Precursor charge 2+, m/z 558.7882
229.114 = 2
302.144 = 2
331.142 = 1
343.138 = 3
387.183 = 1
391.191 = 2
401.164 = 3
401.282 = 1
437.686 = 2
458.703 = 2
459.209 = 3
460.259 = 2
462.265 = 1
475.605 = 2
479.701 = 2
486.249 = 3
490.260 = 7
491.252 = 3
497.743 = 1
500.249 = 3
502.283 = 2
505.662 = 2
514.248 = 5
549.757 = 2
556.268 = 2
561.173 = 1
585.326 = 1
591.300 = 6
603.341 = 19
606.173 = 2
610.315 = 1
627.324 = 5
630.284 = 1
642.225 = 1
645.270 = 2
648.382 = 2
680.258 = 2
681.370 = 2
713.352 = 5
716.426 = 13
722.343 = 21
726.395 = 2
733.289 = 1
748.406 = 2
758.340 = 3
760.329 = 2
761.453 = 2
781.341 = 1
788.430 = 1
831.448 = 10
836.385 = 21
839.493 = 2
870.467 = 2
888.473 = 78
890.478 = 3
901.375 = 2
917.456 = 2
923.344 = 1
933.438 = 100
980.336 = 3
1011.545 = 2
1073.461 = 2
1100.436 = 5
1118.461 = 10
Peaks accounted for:
888.47: y(8)
603.34: y(5)
716.43: y(6)
831.45: y(7)
490.26: y(4)
627.32: b(6)
514.25: b(5)
401.16: b(4)
486.25: a(5)
726.40: b(7)
870.47: y(8)-H2O
391.19: y(3)
229.11: b(2)
585.33: y(5)-H2O
Rank 1: DIGDILVTDR
Conf.: 0.99
Could also be: none
Formula: C47H81N13O18
Precursor error: -18.3 ppm
Share of listed intensity explained: 38%
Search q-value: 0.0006
Source protein: Uncharacterized protein (PDIGIT_LOCUS4611, A0A9W4XSV6)
Organism: Periconia digitata
Neutral mass: 1115.562 Da
Residues the ladder does not order: D1-I2, T8-R10

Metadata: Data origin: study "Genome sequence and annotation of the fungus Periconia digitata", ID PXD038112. The analysed material came from Periconia digitata. Sample conditions: strain: Y3 (CNCM I-4278); material: mycelium. Proteins were subjected to digestion with trypsin. Acquired on timsTOF Pro.